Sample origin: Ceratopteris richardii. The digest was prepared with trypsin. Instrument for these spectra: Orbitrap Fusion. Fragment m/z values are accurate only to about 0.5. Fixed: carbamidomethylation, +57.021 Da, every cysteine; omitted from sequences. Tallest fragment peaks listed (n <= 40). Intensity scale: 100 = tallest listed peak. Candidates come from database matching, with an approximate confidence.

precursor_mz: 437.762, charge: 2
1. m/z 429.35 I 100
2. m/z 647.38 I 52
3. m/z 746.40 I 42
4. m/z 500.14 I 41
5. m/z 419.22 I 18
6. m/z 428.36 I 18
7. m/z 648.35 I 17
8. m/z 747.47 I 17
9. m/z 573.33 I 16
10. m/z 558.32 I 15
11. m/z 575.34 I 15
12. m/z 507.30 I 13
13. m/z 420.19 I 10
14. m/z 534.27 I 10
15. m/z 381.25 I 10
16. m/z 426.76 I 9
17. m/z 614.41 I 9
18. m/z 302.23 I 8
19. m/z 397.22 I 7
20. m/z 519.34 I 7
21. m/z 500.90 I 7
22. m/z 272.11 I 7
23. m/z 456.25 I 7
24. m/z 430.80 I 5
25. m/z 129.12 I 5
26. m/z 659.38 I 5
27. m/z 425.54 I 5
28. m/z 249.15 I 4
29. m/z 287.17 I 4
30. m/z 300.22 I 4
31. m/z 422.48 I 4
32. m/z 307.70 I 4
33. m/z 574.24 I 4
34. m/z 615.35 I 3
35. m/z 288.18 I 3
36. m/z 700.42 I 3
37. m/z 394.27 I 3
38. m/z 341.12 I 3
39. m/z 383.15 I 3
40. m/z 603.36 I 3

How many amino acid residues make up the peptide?
7 residues in total.

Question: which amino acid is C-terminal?
Arginine, written R.

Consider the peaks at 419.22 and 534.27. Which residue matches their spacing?
The separation is 115.05, consistent with aspartate (D) at residue mass 115.03.

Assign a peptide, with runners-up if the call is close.
KVLDMLR
ID confidence: 99%

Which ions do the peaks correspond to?
288.18 y2, 341.12 b3, 419.22 y3, 456.25 b4, 534.27 y4, 647.38 y5, 648.35 y5 13C, 700.42 b6, 746.40 y6, 747.47 y6 13C

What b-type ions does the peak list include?
b3, b4 and b6.

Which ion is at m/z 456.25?
m/z: 456.25 | Ion: b4 | Description: the first 4 residues (KVLD), charge 1+

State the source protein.
E3 ubiquitin-protein ligase (KP509_29G053500, A0A8T2R9D2), residues 1003 to 1009 (other genes whose proteins hold it: 2).

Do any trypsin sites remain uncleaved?
1 missed: after K1.